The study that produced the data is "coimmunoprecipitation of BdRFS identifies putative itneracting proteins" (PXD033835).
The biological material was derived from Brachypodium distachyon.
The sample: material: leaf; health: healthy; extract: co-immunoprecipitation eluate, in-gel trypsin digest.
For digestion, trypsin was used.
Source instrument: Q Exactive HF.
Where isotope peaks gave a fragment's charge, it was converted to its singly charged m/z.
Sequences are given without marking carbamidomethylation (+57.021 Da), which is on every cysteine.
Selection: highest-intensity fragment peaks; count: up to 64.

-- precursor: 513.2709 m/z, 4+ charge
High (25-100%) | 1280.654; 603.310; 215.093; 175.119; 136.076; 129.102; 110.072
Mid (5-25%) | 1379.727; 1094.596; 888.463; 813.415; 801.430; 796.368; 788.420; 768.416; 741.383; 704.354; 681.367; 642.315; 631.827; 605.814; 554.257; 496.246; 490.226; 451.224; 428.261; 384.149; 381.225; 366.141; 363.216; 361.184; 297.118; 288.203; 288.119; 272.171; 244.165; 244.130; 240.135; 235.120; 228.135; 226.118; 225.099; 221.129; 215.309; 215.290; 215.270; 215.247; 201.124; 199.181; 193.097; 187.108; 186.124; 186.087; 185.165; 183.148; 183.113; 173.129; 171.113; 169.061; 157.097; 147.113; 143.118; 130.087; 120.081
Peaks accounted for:
147.11	y1 +K
381.23	y3 +PH
681.37	y6 +N(+0.98)GK
1094.60	y10
1280.65	y12 +AD
1379.73	y13 +V
768.42	y15++ +GV
129.10	y1-H2O
130.09	y1-NH3
363.22	y3-H2O
631.83	y12-H2O++
169.06	b2-H2O
297.12	b3-H2O
384.15	b4-H2O
554.26	b6-H2O
110.07	immonium H
Peptide call: EGQSIGVVADGLDKN(+0.98)GKPHK
Confidence: 85%
Precursor error: +2.6 ppm | Share of listed intensity explained: 37% | Bond coverage: 7 of 19 | Protein match: Ferredoxin--NADP reductase, chloroplastic (LOC100844703, I1H1Z5) | Species: Brachypodium distachyon | Observed mass: 2049.054 Da | Order not shown by the fragments: E1-I5, G6-V7, A9-D10, G11-K14, N15-K17, P18-H19